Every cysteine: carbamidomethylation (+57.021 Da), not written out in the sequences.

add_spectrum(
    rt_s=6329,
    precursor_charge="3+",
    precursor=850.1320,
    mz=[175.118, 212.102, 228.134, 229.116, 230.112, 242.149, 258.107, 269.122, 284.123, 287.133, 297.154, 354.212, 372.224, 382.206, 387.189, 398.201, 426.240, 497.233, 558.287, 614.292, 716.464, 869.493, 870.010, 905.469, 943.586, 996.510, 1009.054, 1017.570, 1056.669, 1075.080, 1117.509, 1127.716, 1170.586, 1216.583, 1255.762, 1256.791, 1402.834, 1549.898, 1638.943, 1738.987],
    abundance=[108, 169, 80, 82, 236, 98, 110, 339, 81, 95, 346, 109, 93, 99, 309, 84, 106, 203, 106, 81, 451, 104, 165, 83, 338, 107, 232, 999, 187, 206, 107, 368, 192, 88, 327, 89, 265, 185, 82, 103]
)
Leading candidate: GATGLDPAQTSFFQALNIATK[Trimethyl]INK (75%); else GATGLDPAQTSFFQALNIATKINK[Trimethyl] (5%)
Protein: 60S acidic ribosomal protein P0 (PANT1444_LOCUS3952, A0A7S0E6J0); Position in protein: 125-148; Observed mass: 2547.374 Da
Peak labels (best match):
716.464,y6
943.586,y8
1056.669,y9
1127.716,y10
1255.762,y11
1402.834,y12
1549.898,y13
869.493,y15++
1017.570,y18++
1075.080,y19++
230.112,b3
287.133,b4
1009.054,y18-NH3++
212.102,b3-H2O
269.122,b4-H2O
382.206,b5-H2O
497.233,b6-H2O
228.134,int. LN
229.116,int. LD
284.123,int. DPA
297.154,int. PAQ
398.201,int. PAQT

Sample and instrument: The sample comes from Phaeocystis antarctica. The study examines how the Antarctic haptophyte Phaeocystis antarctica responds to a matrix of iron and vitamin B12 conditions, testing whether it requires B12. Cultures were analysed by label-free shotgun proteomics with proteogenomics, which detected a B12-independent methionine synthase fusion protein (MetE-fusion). Proteins were subjected to digestion with trypsin. MS/MS acquired on Q Exactive.